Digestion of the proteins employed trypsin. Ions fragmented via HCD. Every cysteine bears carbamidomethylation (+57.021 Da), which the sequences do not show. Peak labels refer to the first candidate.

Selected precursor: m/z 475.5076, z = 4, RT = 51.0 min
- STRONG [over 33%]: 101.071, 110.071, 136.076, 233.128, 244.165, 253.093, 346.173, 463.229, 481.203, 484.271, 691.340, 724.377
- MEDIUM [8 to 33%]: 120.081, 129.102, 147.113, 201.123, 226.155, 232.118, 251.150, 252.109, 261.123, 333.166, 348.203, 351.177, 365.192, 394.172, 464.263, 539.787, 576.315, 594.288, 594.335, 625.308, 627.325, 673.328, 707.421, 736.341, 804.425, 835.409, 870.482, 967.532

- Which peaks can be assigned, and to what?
  101.071 imm Q
110.071 imm H
129.102 y1-H2O
136.076 imm Y
147.113 y1
226.155 y2-H2O
232.118 b4++
233.128 internal-PY-CO
244.165 y2
251.150 internal-IH
252.109 internal-HN
253.093 internal-HD
261.123 internal-PY
346.173 b6++
348.203 b3
351.177 internal-HNV
365.192 internal-LHN
463.229 b4
464.263 internal-LHNV
481.203 internal-HDLD
484.271 y8++
539.787 y9-NH3++
576.315 b5
594.335 y5
625.308 internal-PYLHN
673.328 b6-H2O
691.340 b6
707.421 y6
724.377 internal-PYLHNV
804.425 b7
870.482 y7
967.532 y8

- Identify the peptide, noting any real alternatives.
  PIHDLDLQPYLHNVPK [99%]

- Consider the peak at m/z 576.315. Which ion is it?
  That peak, m/z 576.315, is b5: the first 5 residues (PIHDL), charge 1+.